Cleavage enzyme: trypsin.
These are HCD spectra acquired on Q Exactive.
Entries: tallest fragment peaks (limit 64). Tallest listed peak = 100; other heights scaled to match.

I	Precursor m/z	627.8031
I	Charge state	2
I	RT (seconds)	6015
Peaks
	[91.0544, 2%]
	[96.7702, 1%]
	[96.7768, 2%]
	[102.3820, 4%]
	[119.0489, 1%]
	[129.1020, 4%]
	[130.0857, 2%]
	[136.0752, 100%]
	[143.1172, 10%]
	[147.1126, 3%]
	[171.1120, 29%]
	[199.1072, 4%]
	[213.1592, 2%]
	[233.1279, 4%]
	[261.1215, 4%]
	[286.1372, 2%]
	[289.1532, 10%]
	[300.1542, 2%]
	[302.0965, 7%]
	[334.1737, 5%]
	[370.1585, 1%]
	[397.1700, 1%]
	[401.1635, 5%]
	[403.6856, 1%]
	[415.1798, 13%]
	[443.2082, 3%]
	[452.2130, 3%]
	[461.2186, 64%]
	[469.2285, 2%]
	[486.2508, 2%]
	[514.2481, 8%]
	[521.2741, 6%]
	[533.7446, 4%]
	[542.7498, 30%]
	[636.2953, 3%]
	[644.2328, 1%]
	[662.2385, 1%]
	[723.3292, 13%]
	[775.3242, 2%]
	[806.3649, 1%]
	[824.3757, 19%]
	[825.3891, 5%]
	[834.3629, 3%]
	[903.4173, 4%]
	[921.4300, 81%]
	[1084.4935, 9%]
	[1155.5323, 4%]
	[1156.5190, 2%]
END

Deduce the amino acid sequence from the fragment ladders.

The precursor ion at m/z 627.8031 carries charge 2+, so its neutral mass is 1253.592 Da.

We read the y series from the C-terminus, starting from water plus a proton (19.018):
y1 147.1126: +128.0948 = K
y? 521.2741: +374.1615 = a gap (residues unknown)
y? 636.2953: +115.0212 = D
y? 723.3292: +87.0339 = S
y? 824.3757: +101.0465 = T
y? 921.4300: +97.0543 = P
y? 1084.4935: +163.0635 = Y
y? 1155.5323: +71.0388 = A
Last y ion to MH+: 99.07 = V

Here is the b series, read from the N-terminus and starting from a proton (1.007):
b2 171.1120: +170.1047 = a mass that would fit A + V, or G + L/I
b3 334.1737: +163.0617 = Y

From these steps alone: VAYPTSD(374.1615 Da)K.

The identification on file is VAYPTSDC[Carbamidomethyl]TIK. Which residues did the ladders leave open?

C[Carbamidomethyl]TI weighs 374.162, for the gap of 374.1615.
The peptide's calculated mass is 1253.596 Da.

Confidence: very high, 99%
Assignments: 147.1126 is y1, 521.2741 is y4, 636.2953 is y5, 723.3292 is y6, 824.3757 is y7, 921.4300 is y8, 461.2186 is y8++, 1084.4935 is y9, 542.7498 is y9++, 1155.5323 is y10, 171.1120 is b2, 334.1737 is b3, 129.1020 is y1-H2O, 130.0857 is y1-NH3, 806.3649 is y7-H2O, 403.6856 is y7-H2O++, 903.4173 is y8-H2O, 452.2130 is y8-H2O++, 533.7446 is y9-H2O++, 143.1172 is a2, 199.1072 is int. PT, 233.1279 is int. YP-CO, 261.1215 is int. YP, 286.1372 is int. PTS, 401.1635 is int. PTSD, 662.2385 is int. PTSDC[Carbamidomethyl]T, 136.0752 is immonium Y